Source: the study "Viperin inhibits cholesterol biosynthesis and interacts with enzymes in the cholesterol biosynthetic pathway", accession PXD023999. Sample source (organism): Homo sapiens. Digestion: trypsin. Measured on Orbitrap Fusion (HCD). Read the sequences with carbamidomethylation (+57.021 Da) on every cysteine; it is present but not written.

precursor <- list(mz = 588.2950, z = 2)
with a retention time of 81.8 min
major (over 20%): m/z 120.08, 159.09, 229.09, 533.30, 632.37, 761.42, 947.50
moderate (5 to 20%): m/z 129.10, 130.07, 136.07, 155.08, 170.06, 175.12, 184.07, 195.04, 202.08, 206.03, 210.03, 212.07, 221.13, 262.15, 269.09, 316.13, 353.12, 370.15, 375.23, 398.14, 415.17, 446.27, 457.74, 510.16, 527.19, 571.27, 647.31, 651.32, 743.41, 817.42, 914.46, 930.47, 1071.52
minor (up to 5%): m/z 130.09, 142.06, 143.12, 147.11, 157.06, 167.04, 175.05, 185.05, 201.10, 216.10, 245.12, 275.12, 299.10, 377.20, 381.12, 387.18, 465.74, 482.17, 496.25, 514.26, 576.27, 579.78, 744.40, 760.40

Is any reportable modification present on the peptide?
No, nothing to report.

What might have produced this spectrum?
NNWEVSALSR (0.99)

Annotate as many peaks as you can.
761.42: y7+, 632.37: y6+, 947.50: y8+, 533.30: y5+, 159.09: imm W, 229.09: b2+, 212.07: b2-NH3+, 743.41: y7-H2O+, 415.17: b3+, 446.27: y4+, 398.14: b3-NH3+, 316.13: internal WE, 175.12: y1+, 262.15: y2+, 527.19: b4-NH3+, 375.23: y3+, 930.47: y8-NH3+, 387.18: a3+, 579.78: prec-NH3++, 245.12: y2-NH3+, 201.10: a2+, 465.74: y8-NH3++, 744.40: y7-NH3+